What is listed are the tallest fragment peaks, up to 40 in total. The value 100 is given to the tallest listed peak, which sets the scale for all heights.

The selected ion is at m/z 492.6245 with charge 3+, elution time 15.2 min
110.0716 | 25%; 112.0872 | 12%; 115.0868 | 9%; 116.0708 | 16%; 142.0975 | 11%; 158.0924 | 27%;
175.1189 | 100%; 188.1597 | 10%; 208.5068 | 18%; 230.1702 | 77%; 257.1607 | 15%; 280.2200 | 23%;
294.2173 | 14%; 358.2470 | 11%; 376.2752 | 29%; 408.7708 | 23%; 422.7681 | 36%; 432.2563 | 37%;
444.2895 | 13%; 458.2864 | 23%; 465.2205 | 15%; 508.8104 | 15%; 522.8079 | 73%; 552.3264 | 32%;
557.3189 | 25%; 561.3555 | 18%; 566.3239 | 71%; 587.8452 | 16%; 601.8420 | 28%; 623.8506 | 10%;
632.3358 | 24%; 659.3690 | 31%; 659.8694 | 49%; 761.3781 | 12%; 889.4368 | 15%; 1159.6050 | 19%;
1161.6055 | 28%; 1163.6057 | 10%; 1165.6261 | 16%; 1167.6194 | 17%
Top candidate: (tmt)-K(tmt)QEAESAVR, probability 99%
Modified residues: a TMT 6/10/11-plex tag on the N-terminus and a TMT 6/10/11-plex tag on K1
Mass error: +0.5 ppm
Cleavages seen: 8 of 8
Source protein: DnaJ homolog subfamily C member 11 (DNAJC11, Q9NVH1)
Location: 435-443
Species: Homo sapiens
Order not fixed by the main ion series: none
Fragment assignments: 175.1189 is y1, 230.1702 is whole tag, 522.8079 is b5^2+, 566.3239 is b6^2+, 432.2563 is y4, 422.7681 is b3^2+, 601.8420 is b7^2+, 158.0924 is y1-NH3, 557.3189 is b6-H2O^2+, 632.3358 is y6, 458.2864 is b4^2+, 889.4368 is y8, 257.1607 is y2-NH3, 294.2173 is b1^2+, 761.3781 is y7, 112.0872 is imm(R-NH3), 358.2470 is b2^2+

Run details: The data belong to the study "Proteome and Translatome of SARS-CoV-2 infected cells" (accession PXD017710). Derived from Homo sapiens. Conditions of this sample: run type: fraction series; material: cells; fraction: 3. The peptides come from proteins digested with trypsin. The mass spectrometer used was Q Exactive HF, with HCD as the fragmentation method.